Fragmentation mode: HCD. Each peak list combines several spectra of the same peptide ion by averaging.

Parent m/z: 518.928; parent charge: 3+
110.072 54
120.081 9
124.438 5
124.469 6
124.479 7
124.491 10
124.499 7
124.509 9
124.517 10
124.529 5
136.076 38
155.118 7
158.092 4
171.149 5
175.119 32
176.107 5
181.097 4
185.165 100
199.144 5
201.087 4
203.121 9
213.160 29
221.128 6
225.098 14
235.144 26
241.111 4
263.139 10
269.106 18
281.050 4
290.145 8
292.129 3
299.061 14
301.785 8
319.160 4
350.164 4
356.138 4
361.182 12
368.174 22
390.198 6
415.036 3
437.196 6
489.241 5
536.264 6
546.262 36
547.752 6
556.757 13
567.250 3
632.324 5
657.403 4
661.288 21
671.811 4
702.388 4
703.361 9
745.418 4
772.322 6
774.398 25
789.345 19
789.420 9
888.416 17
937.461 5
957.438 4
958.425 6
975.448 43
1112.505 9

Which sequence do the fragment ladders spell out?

The precursor ion at m/z 518.928 carries charge 3+, so its neutral mass is 1553.762 Da.

y ions, from the C-terminus, starting at water plus a proton (19.018):
y1 175.119: +156.101 = R
y2 290.145: +115.026 = D
y3 361.182: +71.037 = A
y4 489.241: +128.059 = Q
y5 546.262: +57.021 = G
y6 661.288: +115.026 = D
y7 789.345: +128.057 = Q
y8 888.416: +99.071 = V
y9 975.448: +87.032 = S
y10 1112.505: +137.057 = H
From the last y ion to the intact peptide (MH+): 442.26 = a gap of unknown composition

Putting the steps together: [442.26]HSVQDGQADR. This is not a full sequence.

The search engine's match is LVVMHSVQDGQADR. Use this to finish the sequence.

LVVM weighs 442.261, for the gap of 442.26.
Peptide mass: 1553.762 Da (calculated).

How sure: 99%
Matched peaks:
- 110.07: imm H
- 158.09: y1-NH3
- 171.15: internal VV-CO
- 175.12: y1
- 181.10: y3++
- 185.17: a2
- 199.14: internal VV
- 213.16: b2
- 225.10: internal HS
- 241.11: internal MH-CO
- 269.11: internal MH
- 290.15: y2
- 356.14: internal MHS
- 361.18: y3
- 368.17: internal VMH
- 489.24: y4
- 546.26: y5
- 547.75: y10-H2O++
- 556.76: y10++
- 661.29: y6
- 671.81: y12++
- 772.32: y7-NH3
- 789.35: y7
- 888.42: y8
- 957.44: y9-H2O
- 958.43: y9-NH3
- 975.45: y9
- 1112.51: y10